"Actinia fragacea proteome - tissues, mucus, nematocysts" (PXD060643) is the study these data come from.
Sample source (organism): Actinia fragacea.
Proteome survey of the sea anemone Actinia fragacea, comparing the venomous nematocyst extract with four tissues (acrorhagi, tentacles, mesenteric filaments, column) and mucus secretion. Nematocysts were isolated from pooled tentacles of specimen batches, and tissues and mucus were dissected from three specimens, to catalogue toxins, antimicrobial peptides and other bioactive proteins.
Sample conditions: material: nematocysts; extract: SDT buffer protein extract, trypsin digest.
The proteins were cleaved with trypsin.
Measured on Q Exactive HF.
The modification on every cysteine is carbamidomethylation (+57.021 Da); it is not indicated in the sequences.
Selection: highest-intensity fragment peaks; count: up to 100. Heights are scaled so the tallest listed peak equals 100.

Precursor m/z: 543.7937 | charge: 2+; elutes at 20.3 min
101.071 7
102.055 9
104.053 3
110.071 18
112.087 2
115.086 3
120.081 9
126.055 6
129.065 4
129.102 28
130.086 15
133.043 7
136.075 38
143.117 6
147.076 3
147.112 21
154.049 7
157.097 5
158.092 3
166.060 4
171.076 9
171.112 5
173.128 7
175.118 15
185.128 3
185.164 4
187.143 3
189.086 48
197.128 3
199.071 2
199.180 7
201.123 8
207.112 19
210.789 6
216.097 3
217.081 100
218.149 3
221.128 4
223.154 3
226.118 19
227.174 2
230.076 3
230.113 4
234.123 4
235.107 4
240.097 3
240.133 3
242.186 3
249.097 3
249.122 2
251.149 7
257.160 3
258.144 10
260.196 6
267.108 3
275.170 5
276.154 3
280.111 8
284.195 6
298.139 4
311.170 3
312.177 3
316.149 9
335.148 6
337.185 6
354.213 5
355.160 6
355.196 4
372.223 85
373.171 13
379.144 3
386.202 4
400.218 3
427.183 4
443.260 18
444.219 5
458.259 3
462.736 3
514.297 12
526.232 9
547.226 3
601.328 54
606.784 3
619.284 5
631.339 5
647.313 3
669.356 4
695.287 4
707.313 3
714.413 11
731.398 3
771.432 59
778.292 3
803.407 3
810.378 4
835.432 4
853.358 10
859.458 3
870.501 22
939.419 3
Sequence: SEVGISAAPQK
Estimated confidence: 0.99
PTMs: none
Precursor mass error: +1.1 ppm
Explained intensity: 63%
Cleavages seen: 9 of 10
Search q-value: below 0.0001
From protein: AP-3 complex subunit sigma-1-like (LOC116293441, A0A6P8HVQ7)
Peak labels:
imm. Q 101.07
imm. E 102.06
y1-H2O 129.10
y1-NH3 130.09
internal GI-CO 143.12
y1 147.11
internal VG 157.10
internal GI 171.11
internal IS-CO 173.13
a2 189.09
b2-H2O 199.07
internal IS 201.12
b2 217.08
internal PQ 226.12
internal SAA 230.11
internal AAP 240.13
y2-H2O 257.16
y2-NH3 258.14
y2 275.17
b3-H2O 298.14
b3 316.15
y3-H2O 354.21
b4-H2O 355.16
y3-NH3 355.20
y3 372.22
b4 373.17
y4 443.26
y5 514.30
y6 601.33
y7 714.41
y8 771.43
y9 870.50